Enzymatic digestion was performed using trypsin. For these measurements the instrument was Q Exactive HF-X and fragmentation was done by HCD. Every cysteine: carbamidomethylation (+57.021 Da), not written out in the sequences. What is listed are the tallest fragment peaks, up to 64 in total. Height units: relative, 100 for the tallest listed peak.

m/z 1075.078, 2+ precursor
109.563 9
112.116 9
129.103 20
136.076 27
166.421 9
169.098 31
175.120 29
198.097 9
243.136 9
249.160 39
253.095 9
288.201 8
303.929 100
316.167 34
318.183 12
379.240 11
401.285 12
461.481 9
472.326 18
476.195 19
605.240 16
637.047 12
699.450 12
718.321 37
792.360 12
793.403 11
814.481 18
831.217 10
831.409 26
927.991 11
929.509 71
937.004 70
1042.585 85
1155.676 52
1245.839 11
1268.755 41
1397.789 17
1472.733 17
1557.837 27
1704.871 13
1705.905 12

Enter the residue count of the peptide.
Peptide length = 18 residues.

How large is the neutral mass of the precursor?
In daltons, 2148.141, from (m/z − 1.00728) × 2.

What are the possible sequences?
YIPAFCELLLDDQVALLR [very high, 99%]

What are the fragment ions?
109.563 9 n/a
112.116 9 n/a
129.103 20 n/a
136.076 27 imm Y
166.421 9 n/a
169.098 31 internal PA
175.120 29 y1
198.097 9 n/a
243.136 9 internal EL
249.160 39 a2
253.095 9 n/a
288.201 8 y2
303.929 100 n/a
316.167 34 internal PAF
318.183 12 n/a
379.240 11 n/a
401.285 12 y3
461.481 9 n/a
472.326 18 y4
476.195 19 internal PAFC
605.240 16 internal PAFCE
637.047 12 n/a
699.450 12 y6
718.321 37 internal PAFCEL
792.360 12 n/a
793.403 11 n/a
814.481 18 y7
831.217 10 n/a
831.409 26 n/a
927.991 11 y16-H2O++
929.509 71 y8
937.004 70 y16++
1042.585 85 y9
1155.676 52 y10
1245.839 11 n/a
1268.755 41 y11
1397.789 17 y12
1472.733 17 n/a
1557.837 27 y13
1704.871 13 y14
1705.905 12 n/a

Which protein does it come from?
Hepatocyte nuclear factor 4-alpha (Hnf4a, P49698), residues 204 to 221.

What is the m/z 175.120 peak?
The m/z 175.120 peak is y1, meaning the last residue (R), charge 1+.